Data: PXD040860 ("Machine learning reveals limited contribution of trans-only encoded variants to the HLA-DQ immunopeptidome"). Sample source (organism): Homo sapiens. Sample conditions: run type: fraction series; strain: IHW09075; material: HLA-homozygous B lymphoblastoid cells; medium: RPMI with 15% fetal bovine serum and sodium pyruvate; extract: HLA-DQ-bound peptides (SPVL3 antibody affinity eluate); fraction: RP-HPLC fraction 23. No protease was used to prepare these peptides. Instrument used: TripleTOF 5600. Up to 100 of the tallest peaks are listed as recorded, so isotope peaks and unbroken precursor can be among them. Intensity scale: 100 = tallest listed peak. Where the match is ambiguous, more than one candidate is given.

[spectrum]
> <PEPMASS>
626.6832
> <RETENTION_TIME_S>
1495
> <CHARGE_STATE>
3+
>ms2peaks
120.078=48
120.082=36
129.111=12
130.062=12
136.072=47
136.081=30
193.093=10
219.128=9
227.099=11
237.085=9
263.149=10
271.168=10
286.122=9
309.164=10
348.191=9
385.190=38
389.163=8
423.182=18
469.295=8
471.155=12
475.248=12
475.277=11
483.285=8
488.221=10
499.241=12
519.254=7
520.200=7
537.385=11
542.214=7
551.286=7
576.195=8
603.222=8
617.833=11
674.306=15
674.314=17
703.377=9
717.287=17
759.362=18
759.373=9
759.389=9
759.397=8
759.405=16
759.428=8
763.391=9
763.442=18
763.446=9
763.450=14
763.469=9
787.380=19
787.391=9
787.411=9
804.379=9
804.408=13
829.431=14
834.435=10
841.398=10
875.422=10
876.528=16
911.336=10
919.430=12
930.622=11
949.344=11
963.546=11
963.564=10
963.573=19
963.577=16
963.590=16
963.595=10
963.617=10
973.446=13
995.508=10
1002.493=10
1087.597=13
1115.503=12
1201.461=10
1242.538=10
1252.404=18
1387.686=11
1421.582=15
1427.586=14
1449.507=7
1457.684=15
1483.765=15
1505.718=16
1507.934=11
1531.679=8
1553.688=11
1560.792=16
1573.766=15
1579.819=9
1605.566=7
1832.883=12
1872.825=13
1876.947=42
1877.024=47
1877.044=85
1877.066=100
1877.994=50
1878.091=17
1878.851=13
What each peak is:
mz,ion
120.082,Imm-F
129.111,a1
385.190,b6-H2O^2
488.221,b4
674.306,b5
759.373,a6
759.405,b12^2
763.446,y6
787.380,b6
876.528,y7
963.564,y8
1002.493,b8
Possible peptides:
- REDSWLKSLFVRKVD, 90%
Chemical formula: C85H136N24O24
Mass error: +6.3 ppm
Bonds covered: 7 of 14
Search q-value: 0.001
Protein match: Protein NipSnap homolog 2 (NIPSNAP2, O75323)
Position in protein: 41-55
Taxon: Homo sapiens
Measured neutral mass: 1877.028 Da
Residues the ladder does not order: R1-S4, F10-R12, K13-D15